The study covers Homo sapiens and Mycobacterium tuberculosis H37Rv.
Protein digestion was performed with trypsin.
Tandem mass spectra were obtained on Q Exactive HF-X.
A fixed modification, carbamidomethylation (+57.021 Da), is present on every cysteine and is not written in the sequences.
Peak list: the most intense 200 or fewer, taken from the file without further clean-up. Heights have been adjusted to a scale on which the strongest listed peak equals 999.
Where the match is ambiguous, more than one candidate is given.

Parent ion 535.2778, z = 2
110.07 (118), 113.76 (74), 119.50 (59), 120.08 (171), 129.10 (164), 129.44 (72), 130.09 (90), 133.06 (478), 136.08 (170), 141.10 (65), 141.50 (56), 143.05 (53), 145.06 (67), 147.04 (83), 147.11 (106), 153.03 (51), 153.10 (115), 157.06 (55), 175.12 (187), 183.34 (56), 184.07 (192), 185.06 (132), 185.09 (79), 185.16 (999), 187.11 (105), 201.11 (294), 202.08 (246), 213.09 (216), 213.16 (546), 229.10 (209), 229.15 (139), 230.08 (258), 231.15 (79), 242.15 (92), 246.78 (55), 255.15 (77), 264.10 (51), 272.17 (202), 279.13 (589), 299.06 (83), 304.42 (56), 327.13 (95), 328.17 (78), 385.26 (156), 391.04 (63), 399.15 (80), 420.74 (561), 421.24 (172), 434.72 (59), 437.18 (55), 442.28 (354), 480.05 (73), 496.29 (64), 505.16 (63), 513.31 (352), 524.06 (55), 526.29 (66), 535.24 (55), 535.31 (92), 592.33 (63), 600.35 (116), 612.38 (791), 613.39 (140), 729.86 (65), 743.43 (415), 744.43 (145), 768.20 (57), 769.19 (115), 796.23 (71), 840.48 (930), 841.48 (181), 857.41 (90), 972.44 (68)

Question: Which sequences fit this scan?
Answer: NDPMVQIPR, 0.99

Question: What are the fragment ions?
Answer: 175.12 is y1; 202.08 is a2; 230.08 is b2; 255.15 is y2-NH3; 272.17 is y2; 327.13 is b3; 328.17 is int PMV; 385.26 is y3; 420.74 is y7++; 421.24 is y7++ isotope; 496.29 is y4-NH3; 513.31 is y4; 612.38 is y5; 613.39 is y5 isotope; 743.43 is y6; 744.43 is y6 isotope; 840.48 is y7; 841.48 is y7 isotope

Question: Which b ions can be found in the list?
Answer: b2 and b3.

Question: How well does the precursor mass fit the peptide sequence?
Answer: The theoretical value, m/z 535.2766, yields a relative error of +2.3 ppm.

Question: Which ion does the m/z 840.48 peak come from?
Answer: Ion: y7. m/z: 840.48. Corresponds to the last 7 residues (PMVQIPR), charge 1+.